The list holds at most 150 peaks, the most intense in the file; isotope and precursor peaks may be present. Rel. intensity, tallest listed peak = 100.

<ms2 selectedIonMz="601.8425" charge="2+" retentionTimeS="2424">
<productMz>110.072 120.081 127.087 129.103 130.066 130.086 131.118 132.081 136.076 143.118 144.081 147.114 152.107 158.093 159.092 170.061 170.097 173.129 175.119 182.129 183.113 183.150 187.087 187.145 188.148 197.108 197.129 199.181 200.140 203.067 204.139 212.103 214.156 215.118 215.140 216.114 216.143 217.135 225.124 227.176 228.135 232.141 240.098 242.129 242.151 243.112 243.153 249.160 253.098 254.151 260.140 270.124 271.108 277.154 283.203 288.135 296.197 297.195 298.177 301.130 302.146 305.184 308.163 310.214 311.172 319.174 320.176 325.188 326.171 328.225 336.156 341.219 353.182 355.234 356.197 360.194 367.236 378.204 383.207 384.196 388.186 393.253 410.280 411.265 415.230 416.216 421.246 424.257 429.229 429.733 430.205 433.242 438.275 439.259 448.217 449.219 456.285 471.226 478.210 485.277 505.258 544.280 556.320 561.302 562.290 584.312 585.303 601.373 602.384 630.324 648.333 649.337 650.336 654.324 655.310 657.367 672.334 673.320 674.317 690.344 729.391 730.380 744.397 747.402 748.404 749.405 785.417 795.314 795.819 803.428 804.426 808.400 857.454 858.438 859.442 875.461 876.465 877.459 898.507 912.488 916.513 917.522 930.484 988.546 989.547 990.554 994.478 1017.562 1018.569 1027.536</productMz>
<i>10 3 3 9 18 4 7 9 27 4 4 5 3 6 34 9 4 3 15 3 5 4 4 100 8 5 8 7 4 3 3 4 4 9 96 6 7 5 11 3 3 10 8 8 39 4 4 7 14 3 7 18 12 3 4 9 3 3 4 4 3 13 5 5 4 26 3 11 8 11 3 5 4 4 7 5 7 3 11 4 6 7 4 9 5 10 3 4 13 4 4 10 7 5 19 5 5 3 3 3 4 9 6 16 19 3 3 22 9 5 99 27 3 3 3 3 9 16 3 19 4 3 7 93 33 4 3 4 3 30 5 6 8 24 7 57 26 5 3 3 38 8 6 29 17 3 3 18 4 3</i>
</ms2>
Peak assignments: 187.145 is a2, 648.333 is y6, 215.140 is b2, 747.402 is y7, 875.461 is y8, 242.151 is internal IQ, 748.404 is y7 iso1, 988.546 is y9, 649.337 is y6 iso1, 876.465 is y8 iso1, 319.174 is y3, 858.438 is y8-NH3, 448.217 is y4, 989.547 is y9 iso1, 561.302 is y5, 175.119 is y1, 429.229 is y8-H2O 2+, 328.225 is b3, 232.141 is y2, 544.280 is y5-NH3, 857.454 is y8-H2O, 188.148 is a2 iso1, 197.129 is b2-H2O, 216.143 is b2 iso1, 859.442 is y8-NH3 iso1, 438.275 is b4-H2O, 199.181 is internal LI-CO, 158.093 is y1-NH3, 310.214 is b3-H2O, 341.219 is internal IQV, 449.219 is y4 iso1, 630.324 is y6-H2O, 456.285 is b4, 439.259 is b4-NH3, 429.733 is y8-H2O 2+ iso1, 749.405 is y7 iso2, 729.391 is y7-H2O, 200.140 is internal QV-CO, 214.156 is internal IQ-CO, 243.153 is internal IQ iso1, 355.234 is internal LIQ, 430.205 is y4-H2O, 990.554 is y9 iso2, 228.135 is internal QV, 302.146 is y3-NH3, 227.176 is internal LI, 320.176 is y3 iso1, 730.380 is y7-NH3, 650.336 is y6 iso2
Best candidate: TLIQVSIESGR (secure)
PTMs: none; Calculated monoisotopic mass: 1201.6667 Da; Mass error: +3.2 ppm; Matched intensity: 55%; Bond coverage: 9 of 10; From protein: ADP-ribosylhydrolase ARH1 (ADPRH, P54922); Position in protein: 150-160; Neutral mass: 1201.670 Da; Order taken from the database: T1-L2

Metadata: The sample was obtained from Homo sapiens. These are HCD spectra.